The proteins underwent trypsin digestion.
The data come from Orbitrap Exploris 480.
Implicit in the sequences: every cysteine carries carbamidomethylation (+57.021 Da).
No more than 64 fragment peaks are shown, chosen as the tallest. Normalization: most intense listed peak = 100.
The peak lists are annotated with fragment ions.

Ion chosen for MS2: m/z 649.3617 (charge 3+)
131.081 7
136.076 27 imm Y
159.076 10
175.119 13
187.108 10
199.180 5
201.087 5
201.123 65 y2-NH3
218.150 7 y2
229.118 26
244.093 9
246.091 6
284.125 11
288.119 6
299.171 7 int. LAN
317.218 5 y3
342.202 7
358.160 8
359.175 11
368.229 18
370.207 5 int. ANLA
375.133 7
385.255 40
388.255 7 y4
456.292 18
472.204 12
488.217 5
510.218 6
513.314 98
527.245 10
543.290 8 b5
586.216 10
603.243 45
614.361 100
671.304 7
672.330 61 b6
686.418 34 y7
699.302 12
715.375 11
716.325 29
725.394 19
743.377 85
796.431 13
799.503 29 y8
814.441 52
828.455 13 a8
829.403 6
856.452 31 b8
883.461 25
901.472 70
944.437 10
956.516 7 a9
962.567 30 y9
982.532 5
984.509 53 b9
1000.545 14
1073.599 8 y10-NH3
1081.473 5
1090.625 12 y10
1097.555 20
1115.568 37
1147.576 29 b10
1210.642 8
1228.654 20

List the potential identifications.
  RGDTLEALQYLANLAVAK (99%)